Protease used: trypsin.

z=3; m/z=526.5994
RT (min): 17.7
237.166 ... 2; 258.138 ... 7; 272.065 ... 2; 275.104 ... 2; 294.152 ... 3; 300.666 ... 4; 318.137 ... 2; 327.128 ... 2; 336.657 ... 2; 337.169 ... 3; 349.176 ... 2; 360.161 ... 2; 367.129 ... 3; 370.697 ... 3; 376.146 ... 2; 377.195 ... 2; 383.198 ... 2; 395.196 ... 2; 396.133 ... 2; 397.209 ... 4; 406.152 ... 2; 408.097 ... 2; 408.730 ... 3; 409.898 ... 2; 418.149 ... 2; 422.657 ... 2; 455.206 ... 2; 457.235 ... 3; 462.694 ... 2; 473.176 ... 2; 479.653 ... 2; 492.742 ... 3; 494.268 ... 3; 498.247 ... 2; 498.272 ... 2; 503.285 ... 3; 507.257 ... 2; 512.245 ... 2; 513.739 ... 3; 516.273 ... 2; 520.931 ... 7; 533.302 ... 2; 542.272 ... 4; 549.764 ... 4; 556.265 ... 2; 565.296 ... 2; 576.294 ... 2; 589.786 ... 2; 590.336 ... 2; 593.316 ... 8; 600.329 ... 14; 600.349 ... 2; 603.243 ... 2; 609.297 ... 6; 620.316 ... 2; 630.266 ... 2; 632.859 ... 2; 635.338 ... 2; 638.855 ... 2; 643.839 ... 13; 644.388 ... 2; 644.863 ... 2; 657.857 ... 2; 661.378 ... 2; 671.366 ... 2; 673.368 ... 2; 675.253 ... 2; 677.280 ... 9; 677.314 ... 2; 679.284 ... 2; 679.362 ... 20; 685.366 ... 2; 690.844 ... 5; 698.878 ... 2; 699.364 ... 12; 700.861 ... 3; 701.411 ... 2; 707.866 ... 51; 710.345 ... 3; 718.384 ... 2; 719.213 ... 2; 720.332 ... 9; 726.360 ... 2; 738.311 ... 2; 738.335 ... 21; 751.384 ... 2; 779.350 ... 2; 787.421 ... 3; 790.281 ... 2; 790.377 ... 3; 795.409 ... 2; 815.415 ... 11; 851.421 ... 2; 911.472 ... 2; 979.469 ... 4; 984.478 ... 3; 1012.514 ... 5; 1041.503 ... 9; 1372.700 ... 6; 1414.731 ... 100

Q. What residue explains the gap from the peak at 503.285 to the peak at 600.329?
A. Taking the difference yields 97.044, in agreement with proline (P), residue mass 97.053.

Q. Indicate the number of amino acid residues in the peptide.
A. The peptide is 14 residues long.

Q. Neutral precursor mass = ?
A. By the relation M = (m/z − 1.00728) × 3, M is 1576.776 Da.

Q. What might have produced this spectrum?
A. {"YGATARPFNPEVQK": 0.99}

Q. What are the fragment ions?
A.
258.138 y2-NH3
300.666 y5++
349.176 y6-NH3++
503.285 y4
520.931 prec-NH3+++
593.316 y10++
600.329 y5
620.316 b6
635.338 y11-NH3++
643.839 y11++
679.362 y12++
698.878 y13-H2O++
699.364 b7-H2O
707.866 y13++
1414.731 y13

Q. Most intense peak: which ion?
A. The signal at m/z 1414.731 is annotated y13: the last 13 residues (GATARPFNPEVQK), charge 1+.

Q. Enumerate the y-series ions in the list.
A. y4, y5, y10, y11, y12 and y13.

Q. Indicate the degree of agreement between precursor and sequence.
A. -14.8 ppm, based on a calculated m/z of 526.6072.

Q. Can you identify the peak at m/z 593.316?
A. The peak at m/z 593.316 comes from y10++, that is, the last 10 residues (ARPFNPEVQK), charge 2+.